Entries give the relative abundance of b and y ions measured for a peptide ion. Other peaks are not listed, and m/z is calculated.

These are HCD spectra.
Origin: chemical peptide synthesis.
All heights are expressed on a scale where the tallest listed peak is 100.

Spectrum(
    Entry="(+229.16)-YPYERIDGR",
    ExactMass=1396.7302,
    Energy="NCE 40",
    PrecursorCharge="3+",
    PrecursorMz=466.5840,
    mz=np.array([175.119,232.140,308.680,347.167,373.201,393.234,454.733,460.251,469.750,490.286,503.259,526.292,583.806,612.317,653.350,782.392]),
    intensity=np.array([16,100,10,14,2,78,2,13,10,5,23,1,14,3,10,3]),
    ann=["y(1)","y(2)","y(5)++","y(3)","y(6)++","b(1)","y(7)++","y(4)","b(5)++","b(2)","y(8)++","b(6)++","b(7)++","b(8)++","b(3)","b(4)"]
)

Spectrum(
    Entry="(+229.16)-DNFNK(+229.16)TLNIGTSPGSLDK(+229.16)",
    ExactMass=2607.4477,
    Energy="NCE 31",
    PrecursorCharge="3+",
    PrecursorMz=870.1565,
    mz=np.array([345.197,376.276,423.250,459.240,466.766,491.303,539.308,589.832,602.343,604.387,606.308,646.374,691.419,703.396,720.351,748.440,759.938,766.430,788.448,838.972,845.493,882.488,932.525,945.059,959.525,1002.081,1003.041,1033.573,1059.583,1075.615,1090.594,1117.097,1132.636,1178.657,1203.678,1291.741,1317.721,1405.784,1430.805,1518.868,1531.853,1575.890,1763.969]),
    intensity=np.array([15,68,25,4,6,15,11,21,4,10,4,33,10,98,3,15,77,3,40,50,100,69,29,6,7,7,10,16,5,3,62,38,15,4,13,5,19,9,6,6,3,3,4]),
    ann=["b(1)","y(1)","y(6)++","b(2)","y(7)++","y(2)","b(5)++","b(6)++","y(10)++","y(3)","b(3)","b(7)++","y(4)","b(8)++","b(4)","y(5)","b(9)++","y(13)++","b(10)++","b(11)++","y(6)","b(12)++","y(7)","y(14)++","b(14)++","y(15)++","b(15)++","y(8)","b(16)++","y(16)++","y(9)","b(17)++","y(17)++","b(6)","y(10)","b(7)","y(11)","b(8)","y(12)","b(9)","y(13)","b(10)","b(12)"]
)

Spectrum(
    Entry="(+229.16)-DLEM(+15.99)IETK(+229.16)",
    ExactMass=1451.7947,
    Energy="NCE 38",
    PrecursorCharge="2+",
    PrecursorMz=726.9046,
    mz=np.array([345.197,376.276,458.281,477.323,587.324,606.366,719.450,734.359,847.443,866.485,976.486,995.528,1077.534]),
    intensity=np.array([100,54,39,56,79,43,22,11,4,2,4,3,2]),
    ann=["b(1)","y(1)","b(2)","y(2)","b(3)","y(3)","y(4)","b(4)","b(5)","y(5)","b(6)","y(6)","b(7)"]
)

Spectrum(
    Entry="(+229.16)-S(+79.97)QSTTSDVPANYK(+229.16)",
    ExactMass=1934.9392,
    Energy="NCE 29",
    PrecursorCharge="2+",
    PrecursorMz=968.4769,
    mz=np.array([376.276,397.169,525.227,539.339,612.259,653.382,713.307,724.419,821.472,920.540,1016.414,1035.567,1115.482,1122.599,1223.647,1283.572,1324.695,1397.615,1411.727,1539.785]),
    intensity=np.array([33,22,3,22,2,14,1,5,100,52,20,10,14,10,7,1,5,1,6,4]),
    ann=["y(1)","b(1)","b(2)","y(2)","b(3)","y(3)","b(4)","y(4)","y(5)","y(6)","b(7)","y(7)","b(8)","y(8)","y(9)","b(10)","y(10)","b(11)","y(11)","y(12)"]
)

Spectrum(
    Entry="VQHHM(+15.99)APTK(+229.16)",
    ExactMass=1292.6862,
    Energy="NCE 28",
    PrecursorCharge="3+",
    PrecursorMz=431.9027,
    mz=np.array([228.134,251.630,287.692,323.210,325.147,360.666,365.193,376.276,409.192,465.257,477.323,502.252,533.787,574.376,597.816,645.413,649.287,720.325,792.449,929.508]),
    intensity=np.array([10,5,49,2,33,18,9,36,1,17,48,12,26,100,4,22,8,9,8,1]),
    ann=["b(2)","b(4)++","y(3)++","y(4)++","b(5)++","b(6)++","b(3)","y(1)","b(7)++","y(6)++","y(2)","b(4)","y(7)++","y(3)","y(8)++","y(4)","b(5)","b(6)","y(5)","y(6)"]
)